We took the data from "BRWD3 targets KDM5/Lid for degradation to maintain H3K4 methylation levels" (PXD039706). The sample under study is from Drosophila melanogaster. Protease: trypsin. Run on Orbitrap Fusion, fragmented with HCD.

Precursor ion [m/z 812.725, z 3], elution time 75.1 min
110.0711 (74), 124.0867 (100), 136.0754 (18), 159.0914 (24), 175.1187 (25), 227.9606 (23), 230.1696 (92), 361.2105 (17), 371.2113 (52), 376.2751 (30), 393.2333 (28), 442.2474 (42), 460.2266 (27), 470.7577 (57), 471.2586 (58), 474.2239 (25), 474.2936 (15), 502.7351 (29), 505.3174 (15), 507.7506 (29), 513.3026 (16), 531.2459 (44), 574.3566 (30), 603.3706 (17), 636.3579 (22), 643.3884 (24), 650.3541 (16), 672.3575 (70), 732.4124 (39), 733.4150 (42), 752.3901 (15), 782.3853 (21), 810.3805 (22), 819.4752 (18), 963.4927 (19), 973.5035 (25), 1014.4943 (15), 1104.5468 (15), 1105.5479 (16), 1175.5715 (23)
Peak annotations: [(110.0711, "imm. H"), (175.1187, "y1"), (230.1696, "cleaved tag"), (474.2239, "b5^2+"), (502.7351, "b6^2+"), (531.2459, "b7^2+"), (650.3541, "b3"), (782.3853, "a4"), (810.3805, "b4"), (963.4927, "y8"), (1175.5715, "y10")]
Candidate: [TMT6plex]-IFC[Carbamidomethyl]C[Carbamidomethyl]HGGLSPDLSSMEQIR [90%]
Chemical formula: C100[13C]4H167N28[15N]O32S3; Calculated mass: 2435.1599 Da; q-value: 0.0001; Protein: Serine/threonine-protein phosphatase alpha-1 isoform (Pp1alpha-96A, P48461); Protein's organism: Drosophila melanogaster; Precursor neutral mass: 2435.153 Da; Order not fixed by the main ion series: I1-C3, L8-S9, P10-D11, L12-I18